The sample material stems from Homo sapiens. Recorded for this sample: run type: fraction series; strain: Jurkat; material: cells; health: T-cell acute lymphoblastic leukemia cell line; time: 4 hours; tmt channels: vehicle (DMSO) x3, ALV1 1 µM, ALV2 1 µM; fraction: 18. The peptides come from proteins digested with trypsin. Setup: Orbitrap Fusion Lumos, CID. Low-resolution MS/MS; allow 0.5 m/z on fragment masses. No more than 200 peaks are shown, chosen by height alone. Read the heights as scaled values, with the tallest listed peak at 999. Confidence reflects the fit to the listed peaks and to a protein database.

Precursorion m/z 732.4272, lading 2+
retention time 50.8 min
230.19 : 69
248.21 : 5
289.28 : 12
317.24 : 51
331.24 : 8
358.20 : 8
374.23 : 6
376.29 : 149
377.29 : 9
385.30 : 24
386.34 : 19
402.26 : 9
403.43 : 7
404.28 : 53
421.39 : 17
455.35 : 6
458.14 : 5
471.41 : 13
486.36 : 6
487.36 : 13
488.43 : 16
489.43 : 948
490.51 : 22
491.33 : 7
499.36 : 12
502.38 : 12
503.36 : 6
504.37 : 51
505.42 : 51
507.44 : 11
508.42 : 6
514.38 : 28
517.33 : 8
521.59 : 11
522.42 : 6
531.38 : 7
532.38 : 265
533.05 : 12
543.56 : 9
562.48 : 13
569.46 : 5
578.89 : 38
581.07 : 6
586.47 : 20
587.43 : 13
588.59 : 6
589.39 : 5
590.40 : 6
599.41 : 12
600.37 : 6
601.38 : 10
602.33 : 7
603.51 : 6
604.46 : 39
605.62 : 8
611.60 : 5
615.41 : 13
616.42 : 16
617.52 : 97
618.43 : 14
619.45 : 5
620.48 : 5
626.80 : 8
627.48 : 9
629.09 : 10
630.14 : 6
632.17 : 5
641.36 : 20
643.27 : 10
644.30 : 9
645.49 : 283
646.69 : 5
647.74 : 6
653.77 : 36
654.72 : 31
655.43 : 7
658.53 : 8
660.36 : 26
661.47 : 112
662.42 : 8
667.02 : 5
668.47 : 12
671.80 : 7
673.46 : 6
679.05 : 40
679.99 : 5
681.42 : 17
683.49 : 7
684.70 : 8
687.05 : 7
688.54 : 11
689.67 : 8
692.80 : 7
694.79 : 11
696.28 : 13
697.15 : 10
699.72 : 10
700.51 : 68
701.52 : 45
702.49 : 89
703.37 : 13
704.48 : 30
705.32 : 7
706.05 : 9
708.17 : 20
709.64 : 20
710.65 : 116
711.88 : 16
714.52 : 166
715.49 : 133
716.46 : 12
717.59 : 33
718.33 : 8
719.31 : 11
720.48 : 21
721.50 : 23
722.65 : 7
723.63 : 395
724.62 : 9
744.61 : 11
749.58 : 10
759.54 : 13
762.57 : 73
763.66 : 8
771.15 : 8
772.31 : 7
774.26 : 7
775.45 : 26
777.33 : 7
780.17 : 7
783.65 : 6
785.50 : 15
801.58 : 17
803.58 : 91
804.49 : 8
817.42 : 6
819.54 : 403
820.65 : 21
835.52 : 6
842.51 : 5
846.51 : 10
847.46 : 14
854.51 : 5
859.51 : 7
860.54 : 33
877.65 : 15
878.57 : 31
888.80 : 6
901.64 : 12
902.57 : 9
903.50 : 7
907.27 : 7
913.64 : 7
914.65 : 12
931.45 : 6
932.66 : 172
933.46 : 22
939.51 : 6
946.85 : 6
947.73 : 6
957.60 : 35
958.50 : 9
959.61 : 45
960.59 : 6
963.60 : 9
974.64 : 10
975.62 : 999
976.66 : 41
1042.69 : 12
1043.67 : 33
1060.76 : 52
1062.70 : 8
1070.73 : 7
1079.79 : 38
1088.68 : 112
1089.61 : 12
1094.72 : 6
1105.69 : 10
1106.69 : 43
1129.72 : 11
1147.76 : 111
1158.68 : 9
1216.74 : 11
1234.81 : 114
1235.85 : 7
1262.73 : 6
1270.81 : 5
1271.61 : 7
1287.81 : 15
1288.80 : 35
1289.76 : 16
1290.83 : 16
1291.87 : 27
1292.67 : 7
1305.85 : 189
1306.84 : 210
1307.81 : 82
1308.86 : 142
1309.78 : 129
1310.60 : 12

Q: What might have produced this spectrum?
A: (+229.16)-SSQIGTGDLK(+229.16)
Estimated confidence: very high

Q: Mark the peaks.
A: 317.24 b1 | 376.29 a2 or y1 | 404.28 b2 | 489.43 y2 | 490.51 y2 M+1 | 504.37 a3 | 514.38 b3-H2O | 532.38 b3 | 604.46 y3 | 605.62 y3 M+1 | 617.52 a4 | 645.49 b4 | 661.47 y4 | 662.42 y4 M+1 | 702.49 b5 | 703.37 b5 M+1 | 723.63 prec-H2O^2+ | 762.57 y5 | 763.66 y5 M+1 | 803.58 b6 | 804.49 b6 M+1 | 819.54 y6 | 820.65 y6 M+1 | 860.54 b7 | 932.66 y7 | 933.46 y7 M+1 | 957.60 b8-H2O | 958.50 b8-H2O M+1 | 975.62 b8 | 976.66 b8 M+1 | 1043.67 y8-NH3 | 1060.76 y8 | 1088.68 b9 | 1089.61 b9 M+1 | 1147.76 y9

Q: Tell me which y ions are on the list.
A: y2, y3, y4, y5, y6, y7, y8 and y9.